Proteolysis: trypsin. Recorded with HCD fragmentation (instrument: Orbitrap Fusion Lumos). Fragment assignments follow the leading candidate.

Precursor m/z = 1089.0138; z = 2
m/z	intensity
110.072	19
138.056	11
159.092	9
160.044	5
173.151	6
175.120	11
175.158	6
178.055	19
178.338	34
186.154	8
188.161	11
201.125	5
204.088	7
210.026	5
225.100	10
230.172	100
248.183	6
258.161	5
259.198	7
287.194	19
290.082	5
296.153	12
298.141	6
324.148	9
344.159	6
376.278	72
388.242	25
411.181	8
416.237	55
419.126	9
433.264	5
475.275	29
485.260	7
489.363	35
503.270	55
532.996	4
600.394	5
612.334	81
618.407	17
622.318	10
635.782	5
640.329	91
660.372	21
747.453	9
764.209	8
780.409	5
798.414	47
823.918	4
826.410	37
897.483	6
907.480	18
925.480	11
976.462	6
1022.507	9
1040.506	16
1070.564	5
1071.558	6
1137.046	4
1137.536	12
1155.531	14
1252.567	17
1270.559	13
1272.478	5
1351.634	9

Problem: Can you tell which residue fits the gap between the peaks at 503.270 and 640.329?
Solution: Delta = 137.059; match: histidine (H) (residue mass 137.059).

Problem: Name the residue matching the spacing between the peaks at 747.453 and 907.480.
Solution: A difference of 160.027 is observed; it matches cysteine (C) with carbamidomethylation, residue mass 160.031.

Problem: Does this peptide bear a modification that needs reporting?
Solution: Yep: a TMT 6/10/11-plex tag on the N-terminus, carbamidomethylation on C10 and a TMT 6/10/11-plex tag on K14.

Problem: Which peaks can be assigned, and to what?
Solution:
- y1+ +K[TMT6plex], 376.278
- y2+ +I, 489.363
- y3+ +E, 618.407
- y4+ +E, 747.453
- y5+ +C[Carbamidomethyl], 907.480
- y6+ +D, 1022.507
- y7+ +D, 1137.536
- y8+ +D, 1252.567
- y9+ +V, 1351.634
- b1+ +[TMT6plex]-G, 287.194
- b2+ +E, 416.237
- b3+ +S, 503.270
- b4+ +H, 640.329
- b5+ +W, 826.410
- b6+ +V, 925.480
- b7+ +D, 1040.506
- b8+ +D, 1155.531
- b9+ +D, 1270.559
- b9++, 635.782
- y3-H2O+, 600.394
- b3-H2O+, 485.260
- b4-H2O+, 622.318
- a1+, 259.198
- a2+, 388.242
- a3+, 475.275
- a4+, 612.334
- a5+, 798.414
- a6+, 897.483
- internal SH, 225.100
- internal C[Carbamidomethyl]E, 290.082
- internal HW-CO, 296.153
- internal HW, 324.148
- internal SHW, 411.181
- internal C[Carbamidomethyl]EE, 419.126
- immonium H, 110.072
- immonium W, 159.092
- cleaved tag, 230.172

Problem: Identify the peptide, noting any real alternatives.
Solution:
- [TMT6plex]-GESHWVDDDC[Carbamidomethyl]EEIK[TMT6plex] (confidence 99%)

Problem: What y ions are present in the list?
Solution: y1, y2, y3, y4, y5, y6, y7, y8 and y9.